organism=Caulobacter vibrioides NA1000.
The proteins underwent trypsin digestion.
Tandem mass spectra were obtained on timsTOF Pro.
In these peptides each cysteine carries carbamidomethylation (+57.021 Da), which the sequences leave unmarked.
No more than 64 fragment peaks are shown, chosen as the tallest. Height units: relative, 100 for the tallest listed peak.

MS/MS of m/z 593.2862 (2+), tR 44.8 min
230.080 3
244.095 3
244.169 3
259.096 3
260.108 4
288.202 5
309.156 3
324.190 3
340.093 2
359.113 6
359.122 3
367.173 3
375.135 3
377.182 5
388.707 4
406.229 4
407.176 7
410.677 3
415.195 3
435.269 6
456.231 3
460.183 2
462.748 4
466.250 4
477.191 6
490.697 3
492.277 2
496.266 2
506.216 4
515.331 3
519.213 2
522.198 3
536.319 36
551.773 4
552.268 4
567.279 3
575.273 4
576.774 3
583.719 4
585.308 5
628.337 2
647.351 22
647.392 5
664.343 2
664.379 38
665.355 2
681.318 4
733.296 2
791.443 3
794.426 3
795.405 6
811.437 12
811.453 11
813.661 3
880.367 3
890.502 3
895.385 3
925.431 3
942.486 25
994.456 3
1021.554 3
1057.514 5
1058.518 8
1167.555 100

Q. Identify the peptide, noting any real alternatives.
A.
1) QDMFQTFLR, 0.99

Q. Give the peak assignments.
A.
mz,ion
244.10,b2
288.20,y2
375.14,b3
377.18,FQT internal
406.23,y6++
407.18,MFQ internal
435.27,y3
462.75,y7-H2O++
522.20,b4
536.32,y4
647.35,y5-NH3
664.38,y5
733.30,b6-H2O
794.43,y6-NH3
811.45,y6
880.37,b7-H2O
942.49,y7
1057.51,y8

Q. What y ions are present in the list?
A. y2, y3, y4, y5, y6, y7 and y8.

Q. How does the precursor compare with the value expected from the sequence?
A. Calc. m/z 593.2897, error -5.9 ppm.